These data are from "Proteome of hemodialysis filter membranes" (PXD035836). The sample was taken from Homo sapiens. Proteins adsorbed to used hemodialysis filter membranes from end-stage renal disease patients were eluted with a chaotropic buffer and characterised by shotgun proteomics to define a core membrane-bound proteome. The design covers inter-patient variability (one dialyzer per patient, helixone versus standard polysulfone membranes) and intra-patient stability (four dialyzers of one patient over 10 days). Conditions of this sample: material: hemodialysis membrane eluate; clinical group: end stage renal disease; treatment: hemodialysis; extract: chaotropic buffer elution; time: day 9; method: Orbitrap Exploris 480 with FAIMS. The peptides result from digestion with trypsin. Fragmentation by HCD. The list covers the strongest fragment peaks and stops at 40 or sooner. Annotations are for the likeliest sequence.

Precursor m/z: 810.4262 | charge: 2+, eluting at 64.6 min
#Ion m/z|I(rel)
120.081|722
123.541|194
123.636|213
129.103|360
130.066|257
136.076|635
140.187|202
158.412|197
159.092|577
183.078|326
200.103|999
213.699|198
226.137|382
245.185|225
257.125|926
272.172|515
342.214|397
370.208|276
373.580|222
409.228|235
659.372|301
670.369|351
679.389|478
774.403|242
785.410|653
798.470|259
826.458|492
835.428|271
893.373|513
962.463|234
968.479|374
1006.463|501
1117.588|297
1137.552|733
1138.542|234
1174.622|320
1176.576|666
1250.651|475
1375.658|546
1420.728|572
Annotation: 200.103 is b2, 257.125 is b3, 1137.552 is y11, 785.410 is y7, 1420.728 is y14, 1375.658 is b14, 1250.651 is y12, 342.214 is a4, 183.078 is b2-NH3, 370.208 is b4, 962.463 is y9-NH3, 245.185 is y2
Best hit: AQGLLSAGHPEGEQII (strong, 90%)
Modifications: none
Formula: C70H114N20O24
Precursor error: +3.9 ppm
Intensity explained: 38%
Backbone bonds with an ion: 6 of 15
Protein match: Spectrin beta chain, erythrocytic (SPTB, P11277)
Location: 1647-1662
Organism: Homo sapiens
Measured neutral mass: 1618.838 Da
Cleavage: one end was not made by the enzyme